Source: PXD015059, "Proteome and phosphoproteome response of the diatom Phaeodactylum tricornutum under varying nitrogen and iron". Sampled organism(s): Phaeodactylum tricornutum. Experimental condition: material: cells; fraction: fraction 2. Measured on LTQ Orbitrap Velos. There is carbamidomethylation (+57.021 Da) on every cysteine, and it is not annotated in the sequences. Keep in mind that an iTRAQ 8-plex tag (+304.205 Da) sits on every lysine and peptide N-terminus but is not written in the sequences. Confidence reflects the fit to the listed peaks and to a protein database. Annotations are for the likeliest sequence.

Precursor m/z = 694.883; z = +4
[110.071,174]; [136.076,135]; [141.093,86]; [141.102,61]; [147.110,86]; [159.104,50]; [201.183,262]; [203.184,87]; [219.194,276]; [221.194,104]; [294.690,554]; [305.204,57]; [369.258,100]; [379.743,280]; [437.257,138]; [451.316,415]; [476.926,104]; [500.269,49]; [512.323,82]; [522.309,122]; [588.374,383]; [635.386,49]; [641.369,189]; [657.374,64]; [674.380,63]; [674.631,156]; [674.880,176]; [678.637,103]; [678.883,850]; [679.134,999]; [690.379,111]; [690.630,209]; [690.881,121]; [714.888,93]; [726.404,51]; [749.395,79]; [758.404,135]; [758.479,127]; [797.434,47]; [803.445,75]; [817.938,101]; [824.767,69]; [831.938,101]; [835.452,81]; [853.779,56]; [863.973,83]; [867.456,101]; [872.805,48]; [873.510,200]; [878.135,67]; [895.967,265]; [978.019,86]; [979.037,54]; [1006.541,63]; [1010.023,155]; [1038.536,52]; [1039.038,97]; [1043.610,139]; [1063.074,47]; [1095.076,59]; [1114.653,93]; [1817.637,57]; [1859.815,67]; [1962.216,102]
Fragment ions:
- prec-CH4SO 4+ iso1, 679.13
- prec-CH4SO 4+, 678.88
- y2 2+, 294.69
- y1, 451.32
- y2, 588.37
- y4 2+, 379.74
- b12 2+, 895.97
- prec-NH3 4+, 690.63
- y5, 873.51
- b7 2+, 641.37
- y10 2+, 674.88
- immonium H, 110.07
- b14 2+, 1010.02
- y7, 1043.61
- y5 2+, 437.26
- b9 2+, 758.40
- y4, 758.48
- y7 2+, 522.31
- prec-NH3 4+ iso1, 690.88
- prec-H2O 4+, 690.38
- b11 2+, 867.46
- b10 2+, 831.94
- b1 2+, 369.26
- b15 2+ iso1, 1039.04
- b8 2+, 714.89
- y8, 1114.65
- b4 2+, 512.32
- b9-H2O 2+, 749.40
- b16 2+, 1095.08
- b15 2+, 1038.54
Call: KGTQGSNM(ox)SFAGIDGLHK, 99%
Molecular formula: C99[13C]21H198N33[15N]3O36S
Share of listed intensity explained: 69%
Bonds covered: 13 of 17
Neutral mass: 2775.503 Da